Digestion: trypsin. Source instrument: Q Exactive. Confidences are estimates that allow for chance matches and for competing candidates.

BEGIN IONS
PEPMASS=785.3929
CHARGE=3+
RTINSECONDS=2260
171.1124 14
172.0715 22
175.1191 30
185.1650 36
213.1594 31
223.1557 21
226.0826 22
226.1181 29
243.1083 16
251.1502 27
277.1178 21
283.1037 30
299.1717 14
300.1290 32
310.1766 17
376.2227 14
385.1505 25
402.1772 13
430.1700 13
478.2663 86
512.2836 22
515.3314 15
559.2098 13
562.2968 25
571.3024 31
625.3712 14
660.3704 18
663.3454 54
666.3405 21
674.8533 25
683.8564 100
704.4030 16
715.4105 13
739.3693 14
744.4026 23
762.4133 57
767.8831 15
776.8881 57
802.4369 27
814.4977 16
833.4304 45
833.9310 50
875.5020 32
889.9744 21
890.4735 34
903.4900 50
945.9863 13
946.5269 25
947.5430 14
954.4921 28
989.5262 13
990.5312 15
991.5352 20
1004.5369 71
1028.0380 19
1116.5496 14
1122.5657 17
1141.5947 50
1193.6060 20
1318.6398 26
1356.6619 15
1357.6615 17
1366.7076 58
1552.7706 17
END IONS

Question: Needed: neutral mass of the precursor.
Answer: Applying (m/z − 1.00728) × 3 yields 2353.157 Da.

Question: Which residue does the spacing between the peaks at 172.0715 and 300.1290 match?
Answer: Subtraction gives 128.0575, which matches the residue mass of glutamine (Q) (128.0586).

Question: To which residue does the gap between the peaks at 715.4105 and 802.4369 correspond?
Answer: gap=87.0264; residue=serine (S); residue mass=87.0320

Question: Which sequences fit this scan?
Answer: {"GNQFELIGEPQHTTSAENLLR": "confident, 99%"}

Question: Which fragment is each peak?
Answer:
y1: 175.1191
y4: 515.3314
y6: 715.4105
y7: 802.4369
y8: 903.4900
y9: 1004.5369
y10: 1141.5947
y10²⁺: 571.3024
y12: 1366.7076
y12²⁺: 683.8564
y14: 1552.7706
y15²⁺: 833.4304
y16²⁺: 889.9744
y17²⁺: 954.4921
y18²⁺: 1028.0380
b2: 172.0715
b3: 300.1290
y10-H2O²⁺: 562.2968
y12-H2O²⁺: 674.8533
y13-H2O²⁺: 739.3693
y17-NH3²⁺: 945.9863
b3-NH3: 283.1037
b4-NH3: 430.1700
b5-NH3: 559.2098
internal-IG: 171.1124
internal-PQ: 226.1181
internal-NQ: 243.1083
internal-FE: 277.1178
y15²⁺ 13C: 833.9310
y16²⁺ 13C: 890.4735

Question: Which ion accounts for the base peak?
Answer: That's y12²⁺ at m/z 683.8564, in other words the last 12 residues (PQHTTSAENLLR), charge 2+.